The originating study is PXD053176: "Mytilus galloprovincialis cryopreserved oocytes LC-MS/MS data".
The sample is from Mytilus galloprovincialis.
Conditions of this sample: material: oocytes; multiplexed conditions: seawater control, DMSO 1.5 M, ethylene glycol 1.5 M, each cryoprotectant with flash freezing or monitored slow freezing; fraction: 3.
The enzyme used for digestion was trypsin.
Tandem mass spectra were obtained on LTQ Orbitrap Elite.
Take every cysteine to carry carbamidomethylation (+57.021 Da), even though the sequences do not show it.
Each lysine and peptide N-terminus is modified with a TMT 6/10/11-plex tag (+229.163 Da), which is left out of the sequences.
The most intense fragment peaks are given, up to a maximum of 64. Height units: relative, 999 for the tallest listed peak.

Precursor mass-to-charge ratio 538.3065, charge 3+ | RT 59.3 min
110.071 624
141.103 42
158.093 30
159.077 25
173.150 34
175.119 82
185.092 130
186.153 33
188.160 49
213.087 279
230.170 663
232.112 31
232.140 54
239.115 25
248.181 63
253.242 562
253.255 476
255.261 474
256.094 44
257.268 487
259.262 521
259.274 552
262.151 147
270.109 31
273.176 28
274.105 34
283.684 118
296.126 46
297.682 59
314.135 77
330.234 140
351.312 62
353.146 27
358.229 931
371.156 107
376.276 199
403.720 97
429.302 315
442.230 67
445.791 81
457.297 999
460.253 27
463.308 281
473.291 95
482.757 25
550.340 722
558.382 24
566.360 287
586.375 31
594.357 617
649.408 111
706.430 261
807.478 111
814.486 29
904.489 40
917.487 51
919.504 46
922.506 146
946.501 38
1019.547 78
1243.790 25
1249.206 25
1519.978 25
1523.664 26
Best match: QVHPDTGVSSK, 99%
Formula: C64[13C]8H119N17[15N]2O22
Calculated monoisotopic mass: 1611.8986 Da
Mass error: -0.6 ppm
Share of listed intensity explained: 62%
Backbone bonds with an ion: 10 of 10
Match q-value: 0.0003
Source protein: Histone H2B (H2B, Q6WV85)
Species: Mytilus galloprovincialis
Observed mass: 1611.898 Da
Order not fixed by the main ion series: none
Fragment ions:
110.071 624 H immonium
141.103 42 ?
158.093 30 ?
159.077 25 internal TG
173.150 34 ?
175.119 82 ?
185.092 130 internal PD-CO
186.153 33 ?
188.160 49 ?
213.087 279 internal PD
230.170 663 tag ion
232.112 31 ?
232.140 54 ?
239.115 25 ?
248.181 63 ?
253.242 562 ?
253.255 476 ?
255.261 474 ?
256.094 44 internal DTG-H2O
257.268 487 ?
259.262 521 ?
259.274 552 ?
262.151 147 ?
270.109 31 ?
273.176 28 ?
274.105 34 internal DTG
283.684 118 ?
296.126 46 internal PDT-H2O
297.682 59 b3++
314.135 77 internal PDT
330.234 140 a1+
351.312 62 ?
353.146 27 ?
358.229 931 b1+
371.156 107 internal PDTG
376.276 199 y1+
403.720 97 b5++
429.302 315 a2+
442.230 67 ?
445.791 81 ?
457.297 999 b2+
460.253 27 ?
463.308 281 y2+
473.291 95 ?
482.757 25 b7++
550.340 722 y3+
558.382 24 ?
566.360 287 a3+
586.375 31 ?
594.357 617 b3+
649.408 111 y4+
706.430 261 y5+
807.478 111 y6+
814.486 29 ?
904.489 40 y7-H2O+
917.487 51 ?
919.504 46 ?
922.506 146 y7+
946.501 38 b7-H2O+
1019.547 78 ?
1243.790 25 ?
1249.206 25 ?
1519.978 25 ?
1523.664 26 ?